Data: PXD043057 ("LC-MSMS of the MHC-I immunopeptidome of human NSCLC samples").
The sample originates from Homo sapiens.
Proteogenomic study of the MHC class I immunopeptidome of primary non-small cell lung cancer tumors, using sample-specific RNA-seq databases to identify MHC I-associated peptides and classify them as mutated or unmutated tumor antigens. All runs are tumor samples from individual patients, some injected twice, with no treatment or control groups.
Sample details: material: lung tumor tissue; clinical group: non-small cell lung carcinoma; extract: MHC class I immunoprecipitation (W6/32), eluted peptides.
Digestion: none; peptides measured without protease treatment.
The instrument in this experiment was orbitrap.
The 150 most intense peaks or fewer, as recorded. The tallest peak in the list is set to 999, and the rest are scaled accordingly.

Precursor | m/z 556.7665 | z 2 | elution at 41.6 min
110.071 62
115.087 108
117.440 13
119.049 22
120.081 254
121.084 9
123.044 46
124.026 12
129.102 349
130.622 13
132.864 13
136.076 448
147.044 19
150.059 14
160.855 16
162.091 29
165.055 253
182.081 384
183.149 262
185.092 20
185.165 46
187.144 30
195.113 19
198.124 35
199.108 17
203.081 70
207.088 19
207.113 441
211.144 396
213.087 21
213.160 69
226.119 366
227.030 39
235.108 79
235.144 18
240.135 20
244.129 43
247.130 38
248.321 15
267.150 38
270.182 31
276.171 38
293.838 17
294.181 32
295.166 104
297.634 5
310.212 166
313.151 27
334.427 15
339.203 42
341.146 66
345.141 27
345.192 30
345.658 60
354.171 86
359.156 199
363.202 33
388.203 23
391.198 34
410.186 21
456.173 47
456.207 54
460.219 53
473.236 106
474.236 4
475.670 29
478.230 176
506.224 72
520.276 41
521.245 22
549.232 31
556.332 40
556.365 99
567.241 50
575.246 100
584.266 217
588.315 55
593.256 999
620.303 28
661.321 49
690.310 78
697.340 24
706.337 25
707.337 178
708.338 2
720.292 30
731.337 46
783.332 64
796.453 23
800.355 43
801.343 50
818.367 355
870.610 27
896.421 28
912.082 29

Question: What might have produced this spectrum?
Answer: {"SFKDDPQLY": 0.99}

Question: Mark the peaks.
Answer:
120.081,Imm-F
121.084,Imm-F+i
136.076,Imm-Y
182.081,y1
185.092,int. DP-28
198.124,int. PQ-28
207.113,a2
213.087,int. DP
226.119,int. PQ
235.108,b2
244.129,int. KD
276.171,int. FK
295.166,y2
339.203,int. PQL
341.146,int. DPQ
345.192,b3-18
345.658,b6^2
359.156,int. KDD
363.202,b3
391.198,int. FKD
456.173,int. DDPQ
456.207,int. KDDP
460.219,b4-18
478.230,b4
506.224,int. FKDD
520.276,y4
575.246,b5-18
593.256,b5
690.310,b6
800.355,b7-18
801.343,b7-17
818.367,b7

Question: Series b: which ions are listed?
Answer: b2, b3, b4, b5, b6 and b7.

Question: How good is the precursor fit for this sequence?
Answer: The error is -0.1 ppm, given a calculated m/z of 556.7666.